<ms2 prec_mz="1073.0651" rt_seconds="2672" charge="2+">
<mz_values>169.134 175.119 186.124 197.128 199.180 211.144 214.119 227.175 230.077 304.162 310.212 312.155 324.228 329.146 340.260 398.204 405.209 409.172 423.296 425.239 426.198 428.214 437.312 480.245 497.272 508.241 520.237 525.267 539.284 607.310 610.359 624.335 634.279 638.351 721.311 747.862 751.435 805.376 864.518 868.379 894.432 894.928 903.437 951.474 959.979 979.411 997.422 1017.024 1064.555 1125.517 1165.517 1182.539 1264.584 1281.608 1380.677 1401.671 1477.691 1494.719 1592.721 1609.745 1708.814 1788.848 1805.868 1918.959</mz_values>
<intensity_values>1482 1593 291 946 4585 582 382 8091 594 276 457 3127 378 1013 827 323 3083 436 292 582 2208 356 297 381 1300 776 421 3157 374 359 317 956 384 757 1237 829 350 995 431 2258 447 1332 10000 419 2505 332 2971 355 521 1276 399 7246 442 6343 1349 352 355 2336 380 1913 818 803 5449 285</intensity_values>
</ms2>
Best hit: LLLPVDNVVGKEFSNDTER
Confidence: secure, 99%
Mods: none; Chemical formula: C94H153N25O32; Error: +2.0 ppm; Share of listed intensity explained: 94%; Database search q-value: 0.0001; Protein match: Phosphoglycerate kinase (pgk, A3DBQ0); Location: 264-282
Peak assignments:
169.134  internal PV-CO
175.119  y_1
186.124  internal GK
197.128  internal PV
199.180  a_2
211.144  internal LP
214.119  internal NV
227.175  b_2
230.077  internal DN
304.162  y_2
310.212  internal LPV
312.155  internal PVD
324.228  internal LLP
329.146  internal VDN
340.260  b_3
405.209  y_3
423.296  internal LLPV
425.239  internal LPVD
426.198  internal PVDN
428.214  internal VDNV
437.312  b_4
520.237  y_4
525.267  internal PVDNV
624.335  internal PVDNVV
634.279  y_5
721.311  y_6
747.862  y_13(2+)
805.376  y_14(2+)
864.518  b_8
868.379  y_7
894.432  y_16-H2O(2+)
894.928  y_16-NH3(2+)
903.437  y_16(2+)
951.474  y_17-NH3(2+)
959.979  y_17(2+)
979.411  y_8-H2O
997.422  y_8
1064.555  p-NH3(2+)
1125.517  y_9
1165.517  y_10-NH3
1182.539  y_10
1264.584  y_11-NH3
1281.608  y_11
1380.677  y_12
1477.691  y_13-NH3
1494.719  y_13
1592.721  y_14-NH3
1609.745  y_14
1708.814  y_15
1788.848  y_16-NH3
1805.868  y_16
1918.959  y_17

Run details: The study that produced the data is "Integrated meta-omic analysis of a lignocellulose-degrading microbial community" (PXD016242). Experimental condition: organism: SEM1b microbial consortium (Ruminiclostridium thermocellum, Coprothermobacter proteolyticus, Methanothermobacter thermautotrophicus and others); material: cells from culture; medium: spruce cellulose medium; time: 23 h. Protease for the digest: trypsin. The measurements used Q Exactive as the mass spectrometer and HCD for fragmentation.